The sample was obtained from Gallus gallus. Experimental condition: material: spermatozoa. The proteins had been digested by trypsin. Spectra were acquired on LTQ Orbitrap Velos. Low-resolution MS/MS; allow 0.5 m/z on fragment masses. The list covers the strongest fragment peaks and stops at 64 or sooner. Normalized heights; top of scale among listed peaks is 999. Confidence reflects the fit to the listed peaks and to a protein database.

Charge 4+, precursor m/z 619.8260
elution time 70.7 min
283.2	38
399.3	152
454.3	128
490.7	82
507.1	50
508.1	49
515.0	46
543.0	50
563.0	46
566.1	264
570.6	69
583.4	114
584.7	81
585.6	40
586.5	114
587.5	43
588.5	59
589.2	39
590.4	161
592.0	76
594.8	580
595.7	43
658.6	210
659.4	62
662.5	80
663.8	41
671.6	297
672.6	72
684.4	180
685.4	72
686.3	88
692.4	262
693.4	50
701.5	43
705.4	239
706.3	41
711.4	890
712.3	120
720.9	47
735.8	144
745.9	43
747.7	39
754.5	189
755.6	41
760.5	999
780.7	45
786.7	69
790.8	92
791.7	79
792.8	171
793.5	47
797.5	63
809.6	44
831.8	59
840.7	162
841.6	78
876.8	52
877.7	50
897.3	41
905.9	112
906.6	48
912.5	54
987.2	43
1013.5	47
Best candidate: TPFGTYGGLLKGLSATDLTEHAAR
Estimated probability: 0.99
Mods: none
Formula: C110H174N30O35
Calculated mass: 2475.2758 Da
Backbone bonds with an ion: 15 of 23
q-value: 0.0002
What each peak is:
283.2	38 <none>
399.3	152 <y7^2>
454.3	128 <y4>
490.7	82 <y14^3>
507.1	50 <none>
508.1	49 <none>
515.0	46 <none>
543.0	50 <none>
563.0	46 <none>
566.1	264 <none>
570.6	69 <none>
583.4	114 <y5>
584.7	81 <none>
585.6	40 <none>
586.5	114 <y11^2>
587.5	43 <none>
588.5	59 <none>
589.2	39 <none>
590.4	161 <none>
592.0	76 <none>
594.8	580 <none>
595.7	43 <none>
658.6	210 <y19^3>
659.4	62 <none>
662.5	80 <y13-18^2>
663.8	41 <none>
671.6	297 <y13^2>
672.6	72 <none>
684.4	180 <y6>
685.4	72 <y6 13C>
686.3	88 <none>
692.4	262 <y20^3>
693.4	50 <none>
701.5	43 <none>
705.4	239 <none>
706.3	41 <none>
711.4	890 <y21^3>
712.3	120 <none>
720.9	47 <none>
735.8	144 <y14^2>
745.9	43 <none>
747.7	39 <none>
754.5	189 <none>
755.6	41 <none>
760.5	999 <y22^3>
780.7	45 <none>
786.7	69 <none>
790.8	92 <none>
791.7	79 <none>
792.8	171 <y23^3>
793.5	47 <none>
797.5	63 <y7>
809.6	44 <none>
831.8	59 <none>
840.7	162 <b17^2>
841.6	78 <none>
876.8	52 <none>
877.7	50 <none>
897.3	41 <none>
905.9	112 <y18^2>
906.6	48 <none>
912.5	54 <y8>
987.2	43 <y19^2>
1013.5	47 <y9>